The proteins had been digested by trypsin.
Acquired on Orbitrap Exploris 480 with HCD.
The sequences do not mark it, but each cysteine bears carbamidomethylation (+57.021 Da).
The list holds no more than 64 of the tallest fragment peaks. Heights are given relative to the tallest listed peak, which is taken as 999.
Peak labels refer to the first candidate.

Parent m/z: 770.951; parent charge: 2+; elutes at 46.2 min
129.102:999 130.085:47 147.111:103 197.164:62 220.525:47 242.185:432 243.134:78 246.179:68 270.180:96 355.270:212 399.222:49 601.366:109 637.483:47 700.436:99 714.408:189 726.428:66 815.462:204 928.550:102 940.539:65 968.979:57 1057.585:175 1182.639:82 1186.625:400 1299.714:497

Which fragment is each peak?
147.111 is y1 +K; 246.179 is y2 +V; 601.366 is y5 +NQL; 700.436 is y6 +V; 815.462 is y7 +D; 928.550 is y8 +L; 1057.585 is y9 +E; 1186.625 is y10 +E; 1299.714 is y11 +I; 714.408 is y12^2+ +K; 242.185 is b2 +LK; 355.270 is b3 +I; 726.428 is b6 +EEL; 940.539 is b8 +DV; 1182.639 is b10 +NQ; 129.102 is y1-H2O; 130.085 is y1-NH3; 399.222 is y7-H2O^2+; 243.134 is int IE

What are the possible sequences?
- LKIEELDVNQLVK	99%

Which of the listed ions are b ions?
b2, b3, b6, b8 and b10.

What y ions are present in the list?
y1, y2, y5, y6, y7, y8, y9, y10, y11 and y12.

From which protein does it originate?
Proteasome subunit alpha type-3 (pas-7, Q09583), residues 179 to 191.

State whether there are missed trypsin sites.
The enzyme failed to cut after K2, giving a count of 1.